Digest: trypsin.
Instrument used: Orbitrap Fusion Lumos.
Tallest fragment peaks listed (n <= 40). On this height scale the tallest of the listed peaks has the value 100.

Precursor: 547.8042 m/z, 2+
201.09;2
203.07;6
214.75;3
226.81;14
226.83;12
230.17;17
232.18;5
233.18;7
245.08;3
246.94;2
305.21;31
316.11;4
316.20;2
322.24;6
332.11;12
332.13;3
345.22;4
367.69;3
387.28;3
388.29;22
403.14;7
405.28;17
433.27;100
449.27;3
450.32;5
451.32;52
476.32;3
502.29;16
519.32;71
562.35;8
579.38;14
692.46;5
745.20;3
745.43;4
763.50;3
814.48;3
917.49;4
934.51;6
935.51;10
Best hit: SDEALQK(tmtpro)
Probability correct: 0.99
PTMs: a TMTpro tag on K7
Molecular formula: C40[13C]7H80N10[15N]2O17
Calculated monoisotopic mass: 1093.5940 Da
Explained intensity: 28%
Protein: Probable acyl-CoA dehydrogenase (Bd2924, Q6MJ59)
Protein positions: 17-23
Taxon: Bdellovibrio bacteriovorus
Ion assignments:
mz,ion
203.07,b2
305.21,intact tag
316.11,int(DEA)
332.11,b3
403.14,b4
451.32,y1
562.35,y2-NH3
579.38,y2
692.46,y3
763.50,y4